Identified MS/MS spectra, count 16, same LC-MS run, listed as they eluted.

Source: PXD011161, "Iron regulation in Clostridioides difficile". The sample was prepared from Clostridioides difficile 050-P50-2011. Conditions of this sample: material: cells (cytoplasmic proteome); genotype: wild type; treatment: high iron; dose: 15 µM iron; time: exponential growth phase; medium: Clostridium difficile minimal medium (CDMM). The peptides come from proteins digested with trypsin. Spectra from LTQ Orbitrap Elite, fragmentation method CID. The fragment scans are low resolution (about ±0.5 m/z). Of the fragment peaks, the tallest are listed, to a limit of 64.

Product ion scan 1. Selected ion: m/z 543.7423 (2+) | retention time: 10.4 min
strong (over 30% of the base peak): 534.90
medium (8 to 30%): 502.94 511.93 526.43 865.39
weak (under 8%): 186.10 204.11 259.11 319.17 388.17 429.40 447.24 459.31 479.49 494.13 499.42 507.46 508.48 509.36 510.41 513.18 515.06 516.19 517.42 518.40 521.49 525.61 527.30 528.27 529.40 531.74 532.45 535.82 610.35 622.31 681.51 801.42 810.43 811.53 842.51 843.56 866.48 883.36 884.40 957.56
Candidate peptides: {"EM(+15.99)EAYKDGK": "very strong"}
Mods: oxidation on M2
Mass error: +0.1 ppm
Bonds covered: 6 of 8
Order not fixed by the main ion series: E1-M2, G8-K9
Explained peaks: 204.11 (y2); 319.17 (y3); 447.24 (y4); 459.31 (b4-H2O); 534.90 (prec-H2O++); 610.35 (y5); 681.51 (y6); 810.43 (y7); 811.53 (y7 iso1); 865.39 (b7-H2O); 883.36 (b7); 884.40 (b7 iso1)

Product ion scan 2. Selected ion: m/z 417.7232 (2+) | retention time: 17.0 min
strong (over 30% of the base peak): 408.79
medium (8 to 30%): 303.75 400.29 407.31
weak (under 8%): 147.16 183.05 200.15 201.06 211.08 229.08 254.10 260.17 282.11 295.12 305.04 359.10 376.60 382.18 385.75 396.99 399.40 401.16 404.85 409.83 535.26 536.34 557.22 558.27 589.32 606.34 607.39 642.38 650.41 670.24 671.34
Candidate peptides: {"EVAQM(+15.99)IK": "very strong"}
Mods: oxidation on M5
Mass error: +0.2 ppm
Bonds covered: 5 of 6
Order not fixed by the main ion series: E1-V2
Explained peaks: 147.16 (y1); 260.17 (y2); 282.11 (b3-H2O); 303.75 (y5++); 400.29 (a4); 407.31 (y3); 408.79 (prec-H2O++); 535.26 (y4); 536.34 (y4 iso1); 557.22 (b5-H2O); 606.34 (y5); 607.39 (y5 iso1); 670.24 (b6-H2O)

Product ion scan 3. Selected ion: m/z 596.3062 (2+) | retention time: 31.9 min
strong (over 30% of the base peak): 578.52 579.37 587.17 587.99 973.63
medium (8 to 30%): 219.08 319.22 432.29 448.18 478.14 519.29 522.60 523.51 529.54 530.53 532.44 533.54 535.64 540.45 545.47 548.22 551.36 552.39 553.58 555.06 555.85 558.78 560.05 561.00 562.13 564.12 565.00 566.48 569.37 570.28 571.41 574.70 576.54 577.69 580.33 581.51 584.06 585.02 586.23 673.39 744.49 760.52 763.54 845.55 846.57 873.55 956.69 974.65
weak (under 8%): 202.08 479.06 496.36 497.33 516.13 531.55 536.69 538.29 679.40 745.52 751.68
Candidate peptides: {"AM(+15.99)QTAQILGDK": "very strong"}
Mods: oxidation on M2
Mass error: +1.1 ppm
Bonds covered: 8 of 10
Order not fixed by the main ion series: G9-K11
Explained peaks: 202.08 (b2-NH3); 219.08 (b2); 319.22 (y3 or a3); 432.29 (y4); 448.18 (b4); 519.29 (b5); 545.47 (y5); 561.00 (y10++); 587.17 (prec-H2O++); 673.39 (y6); 744.49 (y7); 745.52 (y7 iso1); 760.52 (b7); 845.55 (y8); 846.57 (y8 iso1); 873.55 (b8); 973.63 (y9); 974.65 (y9 iso1)

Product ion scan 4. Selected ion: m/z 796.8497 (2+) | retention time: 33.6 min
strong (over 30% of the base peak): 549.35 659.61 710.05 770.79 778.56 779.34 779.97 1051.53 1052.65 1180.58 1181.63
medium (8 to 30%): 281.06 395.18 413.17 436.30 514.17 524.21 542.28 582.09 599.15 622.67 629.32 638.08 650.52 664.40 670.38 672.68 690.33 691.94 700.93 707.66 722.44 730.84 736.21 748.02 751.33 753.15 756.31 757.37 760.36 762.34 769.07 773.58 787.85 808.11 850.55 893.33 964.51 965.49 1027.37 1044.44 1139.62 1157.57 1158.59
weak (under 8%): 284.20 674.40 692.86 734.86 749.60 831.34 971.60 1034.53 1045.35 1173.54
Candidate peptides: {"SSTHESNWDLSSSR": "very strong"}
Mods: none
Mass error: -0.9 ppm
Bonds covered: 8 of 13
Order not fixed by the main ion series: S1-T3, S11-R14
Explained peaks: 395.18 (b4-H2O); 413.17 (b4); 436.30 (y4); 524.21 (b5-H2O); 542.28 (b5); 549.35 (y5); 629.32 (b6); 659.61 (y11++); 664.40 (y6); 710.05 (y12++ or b13++); 787.85 (prec-H2O++); 850.55 (y7); 964.51 (y8); 965.49 (y8 iso1); 1027.37 (b9-NH3); 1034.53 (y9-NH3); 1044.44 (b9); 1045.35 (b9 iso1); 1051.53 (y9); 1052.65 (y9 iso1); 1139.62 (b10-H2O); 1157.57 (b10); 1180.58 (y10); 1181.63 (y10 iso1)

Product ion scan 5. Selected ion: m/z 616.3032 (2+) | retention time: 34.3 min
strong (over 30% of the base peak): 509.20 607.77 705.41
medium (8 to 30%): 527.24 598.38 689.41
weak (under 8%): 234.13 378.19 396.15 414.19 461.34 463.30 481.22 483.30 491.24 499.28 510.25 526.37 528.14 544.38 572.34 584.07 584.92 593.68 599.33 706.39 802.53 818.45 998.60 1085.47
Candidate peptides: {"(-17.03)-QGGSTIPM(+15.99)QVSK": "strong"}
Mods: cyclisation to pyroglutamate on the N-terminus and oxidation on M8
Mass error: +0.3 ppm
Bonds covered: 5 of 11
Order not fixed by the main ion series: Q1-T5, P7-M8, Q9-V10
Explained peaks: 234.13 (y2); 396.15 (b5-H2O); 414.19 (b5); 461.34 (y4); 499.28 (a6); 509.20 (b6-H2O); 527.24 (b6); 528.14 (b6 iso1); 607.77 (prec-H2O++); 705.41 (y6); 706.39 (y6 iso1); 818.45 (y7); 998.60 (b10); 1085.47 (b11)

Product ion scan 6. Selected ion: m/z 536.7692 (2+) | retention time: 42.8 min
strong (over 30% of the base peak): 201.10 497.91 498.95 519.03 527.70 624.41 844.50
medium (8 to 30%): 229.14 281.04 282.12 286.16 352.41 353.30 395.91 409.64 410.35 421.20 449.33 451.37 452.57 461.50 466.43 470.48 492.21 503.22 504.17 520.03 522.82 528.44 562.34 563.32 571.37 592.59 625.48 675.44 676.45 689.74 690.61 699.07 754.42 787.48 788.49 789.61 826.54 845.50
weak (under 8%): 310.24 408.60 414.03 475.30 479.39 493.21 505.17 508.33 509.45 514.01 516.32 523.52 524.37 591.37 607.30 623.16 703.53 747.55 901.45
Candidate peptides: {"DLGYGTGVYK": "very strong"}
Mods: none
Mass error: +0.2 ppm
Bonds covered: 6 of 9
Order not fixed by the main ion series: G5-T6, G7-V8, Y9-K10
Explained peaks: 201.10 (a2); 229.14 (b2); 286.16 (b3); 310.24 (y2); 421.20 (a4); 449.33 (b4); 466.43 (y4); 479.39 (y9++); 527.70 (prec-H2O++); 624.41 (y6); 625.48 (y6 iso1); 787.48 (y7); 844.50 (y8); 845.50 (y8 iso1)

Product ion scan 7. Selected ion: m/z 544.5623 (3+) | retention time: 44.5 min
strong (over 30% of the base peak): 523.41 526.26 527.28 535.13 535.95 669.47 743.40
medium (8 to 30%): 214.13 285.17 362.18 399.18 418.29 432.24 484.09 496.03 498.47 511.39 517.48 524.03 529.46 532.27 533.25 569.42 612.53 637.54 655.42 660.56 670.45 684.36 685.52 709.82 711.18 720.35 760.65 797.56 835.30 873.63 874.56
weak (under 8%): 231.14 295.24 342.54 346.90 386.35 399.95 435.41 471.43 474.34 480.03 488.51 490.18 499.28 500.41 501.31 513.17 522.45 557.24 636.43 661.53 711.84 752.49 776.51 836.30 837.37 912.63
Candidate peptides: {"FM(+15.99)DM(+15.99)YDLDAHVDK": "very strong"}
Mods: oxidation on M2 and oxidation on M4
Mass error: +0.4 ppm
Bonds covered: 8 of 12
Order not fixed by the main ion series: F1-M2, D3-M4, V11-K13
Explained peaks: 285.17 (y5++); 295.24 (b2); 399.18 (y7++); 418.29 (b6++); 498.47 (y4); 523.41 (b8-H2O++); 532.27 (b8++); 557.24 (b4); 569.42 (y5); 636.43 (b10++); 669.47 (y11++); 684.36 (y6); 685.52 (y6 iso1); 720.35 (b5); 797.56 (y7); 835.30 (b6); 836.30 (b6 iso1); 912.63 (y8)

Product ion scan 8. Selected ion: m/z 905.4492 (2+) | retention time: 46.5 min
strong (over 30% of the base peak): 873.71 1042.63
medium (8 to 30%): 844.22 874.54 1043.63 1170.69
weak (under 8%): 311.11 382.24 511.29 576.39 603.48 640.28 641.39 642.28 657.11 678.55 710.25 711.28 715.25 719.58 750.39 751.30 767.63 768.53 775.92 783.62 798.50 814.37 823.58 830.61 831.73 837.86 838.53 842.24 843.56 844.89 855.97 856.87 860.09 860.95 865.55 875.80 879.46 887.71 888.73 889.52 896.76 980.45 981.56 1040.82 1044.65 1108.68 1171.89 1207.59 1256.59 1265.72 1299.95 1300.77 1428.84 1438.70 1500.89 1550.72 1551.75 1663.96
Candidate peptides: {"M(+15.99)YAEEKPDQVTEIIK": "very strong"}
Mods: oxidation on M1
Mass error: -1.5 ppm
Bonds covered: 10 of 14
Order not fixed by the main ion series: M1-Y2, Q9-V10, T11-I13
Explained peaks: 311.11 (b2); 382.24 (b3); 511.29 (b4); 603.48 (y5); 640.28 (b5); 641.39 (b5 iso1); 750.39 (b6-H2O); 751.30 (b6-NH3); 830.61 (y7); 831.73 (y7 iso1); 865.55 (b7); 980.45 (b8); 981.56 (b8 iso1); 1042.63 (y9); 1043.63 (y9 iso1); 1170.69 (y10); 1207.59 (b10); 1428.84 (y12); 1550.72 (b13); 1551.75 (b13 iso1); 1663.96 (b14)

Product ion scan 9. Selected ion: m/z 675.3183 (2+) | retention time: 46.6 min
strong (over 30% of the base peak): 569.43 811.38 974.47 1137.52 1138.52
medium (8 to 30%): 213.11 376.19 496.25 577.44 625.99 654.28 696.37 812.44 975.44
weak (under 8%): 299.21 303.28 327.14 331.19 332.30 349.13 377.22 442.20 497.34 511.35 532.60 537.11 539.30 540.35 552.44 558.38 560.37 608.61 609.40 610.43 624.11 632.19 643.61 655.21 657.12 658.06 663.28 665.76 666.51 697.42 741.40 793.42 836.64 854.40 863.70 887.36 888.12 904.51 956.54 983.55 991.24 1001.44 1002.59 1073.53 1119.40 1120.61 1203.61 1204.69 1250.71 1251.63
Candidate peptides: {"VLYYDSIM(+15.99)SDK": "very strong"}
Mods: oxidation on M8
Mass error: -0.0 ppm
Bonds covered: 9 of 10
Order not fixed by the main ion series: S9-D10
Explained peaks: 213.11 (b2); 331.19 (y3-H2O); 349.13 (y3); 376.19 (b3); 377.22 (b3 iso1); 496.25 (y4); 497.34 (y4 iso1); 511.35 (a4); 539.30 (b4); 540.35 (b4 iso1); 560.37 (y9-H2O++); 569.43 (y9++); 609.40 (y5); 610.43 (y5 iso1); 625.99 (y10++); 654.28 (b5); 655.21 (b5 iso1); 666.51 (prec-H2O++); 696.37 (y6); 697.42 (y6 iso1); 741.40 (b6); 811.38 (y7); 812.44 (y7 iso1); 854.40 (b7); 974.47 (y8); 975.44 (y8 iso1); 1001.44 (b8); 1002.59 (b8 iso1); 1119.40 (y9-H2O); 1137.52 (y9); 1138.52 (y9 iso1); 1203.61 (b10); 1204.69 (b10 iso1); 1250.71 (y10); 1251.63 (y10 iso1)

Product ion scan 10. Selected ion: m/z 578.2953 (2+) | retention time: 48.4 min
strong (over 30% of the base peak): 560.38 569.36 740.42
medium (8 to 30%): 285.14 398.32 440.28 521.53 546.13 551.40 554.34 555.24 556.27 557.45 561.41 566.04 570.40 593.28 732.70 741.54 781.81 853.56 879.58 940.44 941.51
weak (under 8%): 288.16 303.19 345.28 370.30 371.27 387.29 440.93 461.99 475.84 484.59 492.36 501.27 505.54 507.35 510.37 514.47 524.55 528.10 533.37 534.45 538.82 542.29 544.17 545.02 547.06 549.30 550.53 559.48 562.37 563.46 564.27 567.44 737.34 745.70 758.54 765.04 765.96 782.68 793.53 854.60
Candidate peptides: {"TNSIFTM(+15.99)GIR": "very strong"}
Mods: oxidation on M7
Mass error: +0.6 ppm
Bonds covered: 7 of 9
Order not fixed by the main ion series: T1-N2, I9-R10
Explained peaks: 285.14 (b3-H2O); 288.16 (y2); 303.19 (b3); 345.28 (y3); 398.32 (b4-H2O); 492.36 (y4); 546.13 (b5-NH3); 563.46 (b5); 569.36 (prec-H2O++); 593.28 (y5); 740.42 (y6); 741.54 (y6 iso1); 853.56 (y7); 940.44 (y8); 941.51 (y8 iso1)

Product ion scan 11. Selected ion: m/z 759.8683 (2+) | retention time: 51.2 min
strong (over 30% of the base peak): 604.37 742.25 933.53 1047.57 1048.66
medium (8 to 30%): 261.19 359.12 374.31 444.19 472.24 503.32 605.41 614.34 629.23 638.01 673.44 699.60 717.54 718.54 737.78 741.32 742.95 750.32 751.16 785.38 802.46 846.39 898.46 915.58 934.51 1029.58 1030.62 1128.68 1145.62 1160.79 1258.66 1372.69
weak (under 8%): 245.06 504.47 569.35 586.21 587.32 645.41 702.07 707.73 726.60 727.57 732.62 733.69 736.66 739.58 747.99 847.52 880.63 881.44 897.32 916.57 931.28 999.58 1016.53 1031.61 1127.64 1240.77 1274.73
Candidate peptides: {"DENINSEITELNK": "very strong"}
Mods: none
Mass error: +0.7 ppm
Bonds covered: 11 of 12
Order not fixed by the main ion series: D1-E2
Explained peaks: 245.06 (b2); 261.19 (y2); 359.12 (b3); 374.31 (y3); 444.19 (a4); 472.24 (b4); 503.32 (y4); 504.47 (y4 iso1); 569.35 (b5-NH3); 586.21 (b5); 604.37 (y5); 605.41 (y5 iso1); 638.01 (y11++); 645.41 (a6); 673.44 (b6); 717.54 (y6); 718.54 (y6 iso1); 751.16 (prec-H2O++); 785.38 (b7-NH3); 802.46 (b7); 846.39 (y7); 847.52 (y7 iso1); 897.32 (b8-H2O); 898.46 (b8-NH3); 915.58 (b8 or y8-H2O); 933.53 (y8); 934.51 (y8 iso1); 999.58 (b9-NH3); 1016.53 (b9); 1029.58 (y9-H2O); 1030.62 (y9-NH3); 1031.61 (y9-NH3 iso1); 1047.57 (y9); 1048.66 (y9 iso1); 1127.64 (b10-H2O); 1145.62 (b10); 1160.79 (y10); 1258.66 (b11); 1274.73 (y11); 1372.69 (b12)

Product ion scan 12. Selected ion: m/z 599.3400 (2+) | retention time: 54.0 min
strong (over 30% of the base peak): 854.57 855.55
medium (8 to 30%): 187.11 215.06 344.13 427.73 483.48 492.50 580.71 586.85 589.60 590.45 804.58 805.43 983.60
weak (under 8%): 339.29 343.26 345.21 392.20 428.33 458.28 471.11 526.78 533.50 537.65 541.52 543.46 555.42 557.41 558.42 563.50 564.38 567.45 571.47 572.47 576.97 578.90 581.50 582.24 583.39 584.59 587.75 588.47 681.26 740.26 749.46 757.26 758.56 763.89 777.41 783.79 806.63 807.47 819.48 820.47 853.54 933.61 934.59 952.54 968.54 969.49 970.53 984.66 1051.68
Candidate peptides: {"DVEPGEIIVVK": "very strong"}
Mods: none
Mass error: +0.2 ppm
Bonds covered: 7 of 10
Order not fixed by the main ion series: D1-V2, P4-E6
Explained peaks: 187.11 (a2); 215.06 (b2); 344.13 (b3); 345.21 (y3); 427.73 (y8++); 458.28 (y4); 483.48 (y9-H2O++); 492.50 (y9++); 571.47 (y5); 740.26 (b7); 853.54 (b8); 854.57 (y8); 855.55 (y8 iso1); 952.54 (b9); 983.60 (y9); 984.66 (y9 iso1); 1051.68 (b10)

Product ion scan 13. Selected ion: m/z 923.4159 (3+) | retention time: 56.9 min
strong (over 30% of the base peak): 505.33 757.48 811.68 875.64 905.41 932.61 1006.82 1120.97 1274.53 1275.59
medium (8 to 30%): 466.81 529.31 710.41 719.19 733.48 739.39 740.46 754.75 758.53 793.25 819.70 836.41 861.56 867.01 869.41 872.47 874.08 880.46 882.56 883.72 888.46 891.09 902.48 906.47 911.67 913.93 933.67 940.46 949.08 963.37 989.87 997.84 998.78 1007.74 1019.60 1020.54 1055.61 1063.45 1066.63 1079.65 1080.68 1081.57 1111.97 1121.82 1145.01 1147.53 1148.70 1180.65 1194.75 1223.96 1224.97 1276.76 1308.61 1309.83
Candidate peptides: {"DGENIDIDFQNAQNDM(+15.99)PTTQSIASK": "very strong"}
Mods: oxidation on M16
Mass error: +0.6 ppm
Bonds covered: 13 of 24
Order not fixed by the main ion series: D1-I5, P17-Q20, S21-K25
Explained peaks: 505.33 (y5); 529.31 (b5); 719.19 (y13++); 739.39 (b7-H2O); 740.46 (b7-NH3); 754.75 (y14++); 757.48 (b7); 758.53 (b7 iso1); 811.68 (y15++); 872.47 (b8); 875.64 (y16++); 932.61 (y9); 933.67 (y9 iso1); 949.08 (y17++); 1006.82 (y18++); 1019.60 (b9); 1020.54 (b9 iso1); 1063.45 (y19++); 1079.65 (y10); 1120.97 (y20++); 1147.53 (b10); 1148.70 (b10 iso1); 1194.75 (y11); 1308.61 (y12)

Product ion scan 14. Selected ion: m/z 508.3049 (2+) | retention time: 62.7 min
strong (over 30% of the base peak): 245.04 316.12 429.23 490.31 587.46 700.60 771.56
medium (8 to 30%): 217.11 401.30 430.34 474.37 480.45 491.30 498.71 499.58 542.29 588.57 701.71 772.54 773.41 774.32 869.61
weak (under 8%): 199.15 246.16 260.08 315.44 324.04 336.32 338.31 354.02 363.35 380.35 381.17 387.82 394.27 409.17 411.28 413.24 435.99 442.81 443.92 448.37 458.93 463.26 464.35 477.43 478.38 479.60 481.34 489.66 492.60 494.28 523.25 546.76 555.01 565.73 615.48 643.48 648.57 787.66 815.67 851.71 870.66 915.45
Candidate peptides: {"DEAIITLIK": "very strong"}
Mods: none
Mass error: -0.9 ppm
Bonds covered: 6 of 8
Order not fixed by the main ion series: D1-E2
Explained peaks: 217.11 (a2); 245.04 (b2); 316.12 (b3); 411.28 (b4-H2O); 429.23 (b4); 430.34 (b4 iso1); 474.37 (y4); 499.58 (prec-H2O++); 542.29 (b5); 587.46 (y5); 588.57 (y5 iso1); 643.48 (b6); 700.60 (y6); 701.71 (y6 iso1); 771.56 (y7); 772.54 (y7 iso1); 869.61 (b8); 870.66 (b8 iso1)

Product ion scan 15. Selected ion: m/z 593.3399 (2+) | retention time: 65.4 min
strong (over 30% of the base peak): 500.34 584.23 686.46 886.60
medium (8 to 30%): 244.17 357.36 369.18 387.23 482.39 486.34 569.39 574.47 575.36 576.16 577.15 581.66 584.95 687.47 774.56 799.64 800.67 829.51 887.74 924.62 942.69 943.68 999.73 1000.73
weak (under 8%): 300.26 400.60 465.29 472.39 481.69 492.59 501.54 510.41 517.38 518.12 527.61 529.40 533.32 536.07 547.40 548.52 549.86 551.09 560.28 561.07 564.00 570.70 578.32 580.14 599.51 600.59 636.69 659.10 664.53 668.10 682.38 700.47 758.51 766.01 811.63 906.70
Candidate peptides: {"GELSISIELPK": "very strong"}
Mods: none
Mass error: -0.0 ppm
Bonds covered: 8 of 10
Order not fixed by the main ion series: G1-E2, P10-K11
Explained peaks: 244.17 (y2); 300.26 (b3); 357.36 (y3); 369.18 (b4-H2O); 387.23 (b4); 482.39 (b5-H2O); 486.34 (y4); 500.34 (b5); 569.39 (b6-H2O); 584.23 (prec-H2O++); 599.51 (y5); 682.38 (b7-H2O); 686.46 (y6); 687.47 (y6 iso1); 700.47 (b7); 799.64 (y7); 800.67 (y7 iso1); 829.51 (b8); 886.60 (y8); 887.74 (y8 iso1); 924.62 (b9-H2O); 942.69 (b9); 943.68 (b9 iso1); 999.73 (y9); 1000.73 (y9 iso1)

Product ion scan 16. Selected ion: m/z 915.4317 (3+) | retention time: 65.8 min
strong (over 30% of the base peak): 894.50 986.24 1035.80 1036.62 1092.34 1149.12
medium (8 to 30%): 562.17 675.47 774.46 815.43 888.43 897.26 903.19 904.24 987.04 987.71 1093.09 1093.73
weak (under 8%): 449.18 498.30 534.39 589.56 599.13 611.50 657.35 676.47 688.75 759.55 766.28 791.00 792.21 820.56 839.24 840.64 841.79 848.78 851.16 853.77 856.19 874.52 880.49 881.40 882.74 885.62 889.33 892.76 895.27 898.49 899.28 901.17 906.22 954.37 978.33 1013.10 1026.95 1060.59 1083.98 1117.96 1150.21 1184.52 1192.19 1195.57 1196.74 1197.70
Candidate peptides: {"DADM(+15.99)ILVM(+15.99)NEGDIVEQGNHEELLK": "strong"}
Mods: oxidation on M4 and oxidation on M8
Mass error: +1.9 ppm
Bonds covered: 7 of 23
Order not fixed by the main ion series: D1-D3, M8-E10, G11-V14, E15-K24
Explained peaks: 449.18 (b4); 562.17 (b5); 657.35 (b6-H2O); 675.47 (b6); 676.47 (b6 iso1); 774.46 (b7); 791.00 (y14++); 815.43 (y21+++); 894.50 (b16-H2O++); 986.24 (y17++); 1035.80 (y18++); 1092.34 (y19++); 1196.74 (y10); 1197.70 (y10 iso1)